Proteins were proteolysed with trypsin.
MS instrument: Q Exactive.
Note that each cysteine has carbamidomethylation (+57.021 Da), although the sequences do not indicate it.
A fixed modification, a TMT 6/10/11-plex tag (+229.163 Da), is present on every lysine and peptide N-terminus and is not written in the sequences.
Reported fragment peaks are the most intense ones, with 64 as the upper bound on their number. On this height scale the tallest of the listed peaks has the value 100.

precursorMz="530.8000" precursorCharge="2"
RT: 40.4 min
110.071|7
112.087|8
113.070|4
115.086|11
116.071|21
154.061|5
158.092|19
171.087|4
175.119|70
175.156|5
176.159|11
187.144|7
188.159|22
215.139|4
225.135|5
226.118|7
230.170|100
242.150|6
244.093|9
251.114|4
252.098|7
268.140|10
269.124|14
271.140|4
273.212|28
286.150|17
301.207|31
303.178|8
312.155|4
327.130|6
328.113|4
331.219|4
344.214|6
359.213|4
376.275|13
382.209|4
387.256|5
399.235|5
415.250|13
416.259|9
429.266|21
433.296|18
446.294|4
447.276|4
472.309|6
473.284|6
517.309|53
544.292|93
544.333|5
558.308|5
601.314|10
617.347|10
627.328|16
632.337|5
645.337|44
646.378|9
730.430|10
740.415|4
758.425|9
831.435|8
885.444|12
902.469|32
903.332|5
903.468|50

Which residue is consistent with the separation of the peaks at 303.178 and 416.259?
The observed gap, 113.081, agrees with the residue mass of leucine or isoleucine (L/I), 113.084.

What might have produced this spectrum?
AQDTLQR
Certainty: 0.99

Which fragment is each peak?
imm R-NH3	112.087
y1-NH3	158.092
y1	175.119
internal TL-CO	187.144
internal TL	215.139
whole tag	230.170
internal LQ	242.150
internal QD	244.093
a1	273.212
y2-NH3	286.150
b1	301.207
y2	303.178
y3-NH3	399.235
y3	416.259
b2	429.266
y4	517.309
b3	544.292
a4	617.347
b4-H2O	627.328
y5	632.337
b4	645.337
a5	730.430
b5-H2O	740.415
b5	758.425

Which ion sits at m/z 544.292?
The peak at m/z 544.292 is b3: the first 3 residues (AQD), charge 1+.

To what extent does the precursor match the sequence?
The error is -2.0 ppm, given a calculated m/z of 530.8011.

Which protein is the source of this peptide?
CCAAT/enhancer-binding protein gamma (CEBPG, P53567), residues 87 to 93.